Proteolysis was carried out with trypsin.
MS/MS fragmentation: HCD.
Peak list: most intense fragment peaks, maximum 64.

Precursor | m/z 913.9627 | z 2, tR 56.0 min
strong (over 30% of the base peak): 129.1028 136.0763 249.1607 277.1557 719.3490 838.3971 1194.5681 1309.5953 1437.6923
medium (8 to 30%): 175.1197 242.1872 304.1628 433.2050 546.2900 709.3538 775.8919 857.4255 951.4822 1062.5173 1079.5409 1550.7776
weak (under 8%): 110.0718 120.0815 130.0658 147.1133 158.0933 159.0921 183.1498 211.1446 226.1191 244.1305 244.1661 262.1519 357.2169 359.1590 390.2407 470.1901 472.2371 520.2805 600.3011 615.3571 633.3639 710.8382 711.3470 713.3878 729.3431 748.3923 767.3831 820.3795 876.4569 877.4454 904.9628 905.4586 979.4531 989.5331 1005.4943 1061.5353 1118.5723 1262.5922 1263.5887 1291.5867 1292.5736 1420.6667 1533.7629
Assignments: 175.1197 (y1 +R), 304.1628 (y2 +E), 433.2050 (y3 +E), 546.2900 (y4 +L), 709.3538 (y5 +Y), 838.3971 (y6 +E), 951.4822 (y7 +L), 1079.5409 (y8 +Q), 1194.5681 (y9 +D), 1309.5953 (y10 +D), 1437.6923 (y11 +K), 719.3490 (y11(2+)), 1550.7776 (y12 +L), 775.8919 (y12(2+)), 857.4255 (y13(2+) +Y), 277.1557 (b2 +LY), 390.2407 (b3 +L), 633.3639 (b5 +KD), 748.3923 (b6 +D), 876.4569 (b7 +Q), 989.5331 (b8 +L), 1118.5723 (b9 +E), 158.0933 (y1-17), 820.3795 (y6-18), 1061.5353 (y8-18), 1062.5173 (y8-17), 1291.5867 (y10-18), 1292.5736 (y10-17), 1420.6667 (y11-17), 710.8382 (y11-17(2+)), 1533.7629 (y12-17), 767.3831 (y12-17(2+)), 615.3571 (b5-18), 249.1607 (a2), 904.9628 (p-18(2+)), 905.4586 (p-17(2+)), 242.1872 (LK internal), 244.1305 (KD internal), 357.2169 (LKD internal), 359.1590 (KDD internal), 520.2805 (YLKD internal), 136.0763 (imm(Y))
Suggested sequence: LYLKDDQLEYLEER
Chance of being right: 99%
Next best: none found
Modified residues: none | Mass error: +0.6 ppm | Intensity explained: 81% | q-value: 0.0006 | Specificity: one end was not made by the enzyme